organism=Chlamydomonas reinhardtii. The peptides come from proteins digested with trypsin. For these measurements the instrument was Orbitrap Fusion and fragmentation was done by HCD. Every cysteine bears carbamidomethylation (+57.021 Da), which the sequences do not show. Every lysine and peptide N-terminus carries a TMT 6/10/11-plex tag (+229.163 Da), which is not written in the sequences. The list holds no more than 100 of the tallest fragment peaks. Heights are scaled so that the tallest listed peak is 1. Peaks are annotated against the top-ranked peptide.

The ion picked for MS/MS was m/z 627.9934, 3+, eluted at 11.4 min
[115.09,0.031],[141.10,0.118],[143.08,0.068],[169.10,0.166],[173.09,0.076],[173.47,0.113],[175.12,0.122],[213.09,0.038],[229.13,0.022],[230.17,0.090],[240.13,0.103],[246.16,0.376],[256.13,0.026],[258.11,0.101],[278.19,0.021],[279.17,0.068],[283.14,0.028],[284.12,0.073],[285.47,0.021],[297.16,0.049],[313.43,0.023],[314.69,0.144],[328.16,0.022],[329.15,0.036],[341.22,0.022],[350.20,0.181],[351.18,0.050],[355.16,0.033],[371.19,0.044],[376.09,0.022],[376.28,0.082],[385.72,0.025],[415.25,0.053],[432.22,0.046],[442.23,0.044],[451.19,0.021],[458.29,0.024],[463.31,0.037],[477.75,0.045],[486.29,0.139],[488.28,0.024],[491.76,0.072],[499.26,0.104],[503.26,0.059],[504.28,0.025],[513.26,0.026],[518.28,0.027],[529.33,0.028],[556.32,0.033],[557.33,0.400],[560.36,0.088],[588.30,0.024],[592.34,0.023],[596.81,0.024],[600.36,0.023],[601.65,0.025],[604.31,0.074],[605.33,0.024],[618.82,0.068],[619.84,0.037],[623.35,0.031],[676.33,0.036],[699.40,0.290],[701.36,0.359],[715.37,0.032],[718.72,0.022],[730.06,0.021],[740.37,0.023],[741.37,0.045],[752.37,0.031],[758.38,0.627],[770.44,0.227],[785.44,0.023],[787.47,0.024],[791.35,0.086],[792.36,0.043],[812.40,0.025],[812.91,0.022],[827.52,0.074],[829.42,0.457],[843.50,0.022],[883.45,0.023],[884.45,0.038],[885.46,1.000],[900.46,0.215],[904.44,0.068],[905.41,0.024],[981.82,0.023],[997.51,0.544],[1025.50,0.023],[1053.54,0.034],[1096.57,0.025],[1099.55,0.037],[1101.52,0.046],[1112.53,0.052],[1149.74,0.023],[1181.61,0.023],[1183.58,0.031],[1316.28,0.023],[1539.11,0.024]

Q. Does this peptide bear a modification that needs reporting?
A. The answer is no.

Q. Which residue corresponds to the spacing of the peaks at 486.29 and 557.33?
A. For a gap of 71.04, the match is alanine (A), with residue mass 71.04.

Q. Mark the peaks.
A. 175.12 (y1 +R) | 246.16 (y2 +A) | 432.22 (y4 +AD) | 503.26 (y5 +A) | 604.31 (y6 +T) | 701.36 (y7 +P) | 351.18 (y7^2) | 758.38 (y8 +G) | 829.42 (y9 +A) | 900.46 (y10 +A) | 997.51 (y11 +P) | 499.26 (y11^2) | 1112.53 (y12 +D) | 1183.58 (y13 +A) | 415.25 (b2 +AN) | 486.29 (b3 +A) | 557.33 (b4 +A) | 699.40 (b6 +AA) | 770.44 (b7 +A) | 885.46 (b8 +D) | 1181.61 (b12) | 229.13 (y2-NH3) | 740.37 (y8-H2O) | 812.40 (y9-NH3) | 458.29 (a3) | 529.33 (a4) | 115.09 (int. AA-CO) | 141.10 (int. PA-CO) | 143.08 (int. AA) | 169.10 (int. PA) | 173.09 (int. TA) | 213.09 (int. DP) | 240.13 (int. PAA) | 256.13 (int. GPT) | 258.11 (int. AAD) | 284.12 (int. ADP) | 297.16 (int. PAAG) | 328.16 (int. NAAA) | 329.15 (int. AAAD) | 230.17 (intact tag)

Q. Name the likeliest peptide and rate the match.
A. ANAAAAADPAAGPTAADAR (0.99)

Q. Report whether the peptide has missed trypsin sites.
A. The peptide contains none.